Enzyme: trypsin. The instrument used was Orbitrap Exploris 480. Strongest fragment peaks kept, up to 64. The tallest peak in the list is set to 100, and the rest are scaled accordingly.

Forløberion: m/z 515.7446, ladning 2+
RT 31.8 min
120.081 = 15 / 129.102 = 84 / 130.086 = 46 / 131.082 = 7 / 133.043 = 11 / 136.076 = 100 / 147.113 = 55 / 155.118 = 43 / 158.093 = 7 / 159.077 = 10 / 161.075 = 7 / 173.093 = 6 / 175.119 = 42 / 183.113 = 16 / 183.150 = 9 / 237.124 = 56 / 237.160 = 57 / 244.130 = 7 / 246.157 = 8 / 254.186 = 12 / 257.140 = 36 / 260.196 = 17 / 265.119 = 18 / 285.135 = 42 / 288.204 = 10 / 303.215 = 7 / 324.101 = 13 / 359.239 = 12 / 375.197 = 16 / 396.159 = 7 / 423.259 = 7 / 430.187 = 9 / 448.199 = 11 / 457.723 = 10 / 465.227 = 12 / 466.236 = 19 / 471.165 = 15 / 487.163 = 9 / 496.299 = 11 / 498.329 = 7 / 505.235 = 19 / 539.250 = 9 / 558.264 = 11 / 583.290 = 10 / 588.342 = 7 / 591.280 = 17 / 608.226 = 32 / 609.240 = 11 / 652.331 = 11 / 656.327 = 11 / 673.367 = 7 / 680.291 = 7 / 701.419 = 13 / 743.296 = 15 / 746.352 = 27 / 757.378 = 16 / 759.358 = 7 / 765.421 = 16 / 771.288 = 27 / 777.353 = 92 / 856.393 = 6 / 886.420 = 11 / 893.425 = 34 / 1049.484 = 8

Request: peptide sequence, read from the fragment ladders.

Precursor (2+) at m/z 515.7446: neutral mass 1029.475 Da.

y ladder (C-terminus first), start = water + proton (19.018):
y1 147.113: +128.095 = K
y2 260.196: +113.083 = L/I
y3 423.259: +163.063 = Y
y4 583.290: +160.031 = C(+57.02)
y5 746.352: +163.062 = Y
y6 893.425: +147.073 = F
From the last y ion up to MH+: 137.06 = H

b series, N-terminal residue first, counted from a proton (1.007):
b2 285.135: +284.128 = a gap that could be F + H
b3 448.199: +163.064 = Y
b4 608.226: +160.027 = C(+57.02)
b5 771.288: +163.062 = Y
Interval from the last b ion to the full peptide (MH+ less H2O): 241.18 = a gap that could be K + L/I

The matching peptide is HFYC[Carbamidomethyl]YLK; 1029.474 Da is its calculated mass. Caveat: nothing in these steps tells L from I.

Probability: 99%
Marked peaks:
y1	147.113
y2	260.196
y3	423.259
y4	583.290
y5	746.352
y6	893.425
b2	285.135
b3	448.199
b4	608.226
b5	771.288
y1-H2O	129.102
y1-NH3	130.086
b3-H2O	430.187
a2	257.140
a5	743.296
int YC[Carbamidomethyl]Y	487.163
Imm-F	120.081
Imm-C(cam)	133.043
Imm-Y	136.076